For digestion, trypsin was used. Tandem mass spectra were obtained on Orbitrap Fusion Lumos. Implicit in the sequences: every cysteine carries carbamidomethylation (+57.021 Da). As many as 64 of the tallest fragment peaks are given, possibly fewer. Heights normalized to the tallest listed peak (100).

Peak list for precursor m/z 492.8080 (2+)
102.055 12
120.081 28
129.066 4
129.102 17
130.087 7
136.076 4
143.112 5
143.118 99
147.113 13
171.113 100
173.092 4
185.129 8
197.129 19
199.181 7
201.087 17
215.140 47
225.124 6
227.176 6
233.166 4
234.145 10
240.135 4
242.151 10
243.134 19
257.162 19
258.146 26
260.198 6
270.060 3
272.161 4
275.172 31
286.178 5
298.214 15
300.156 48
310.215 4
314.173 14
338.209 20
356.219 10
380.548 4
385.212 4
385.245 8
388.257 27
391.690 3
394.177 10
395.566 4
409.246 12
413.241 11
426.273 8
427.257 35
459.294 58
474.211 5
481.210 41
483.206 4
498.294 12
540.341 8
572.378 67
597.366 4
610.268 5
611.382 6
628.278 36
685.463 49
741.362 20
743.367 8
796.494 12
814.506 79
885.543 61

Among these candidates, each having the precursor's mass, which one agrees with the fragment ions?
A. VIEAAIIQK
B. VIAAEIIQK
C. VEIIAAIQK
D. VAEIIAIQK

Answer: D
b and y ion matches: 7 for A, 5 for B, 6 for C and 12 for D.

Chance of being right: 99%
Peak identities:
147.11 y1
275.17 y2
388.26 y3
459.29 y4
572.38 y5
685.46 y6
814.51 y7
885.54 y8
171.11 b2
300.16 b3
413.24 b4
597.37 b6
129.10 y1-H2O
130.09 y1-NH3
257.16 y2-H2O
258.15 y2-NH3
796.49 y7-H2O
143.12 a2
272.16 a3
385.25 a4
173.09 int. AE-CO
185.13 int. IA
199.18 int. II-CO
201.09 int. AE
227.18 int. II
242.15 int. IQ
298.21 int. IIA
314.17 int. AEI
426.27 int. IAIQ
427.26 int. AEII
102.06 immonium E
Probably co-isolated: ELLFSCSK (2+, m/z 492.25): y2 234.15, b2 243.13, b3 356.22, y3 394.18, y4 481.21, y5 628.28, y6 741.36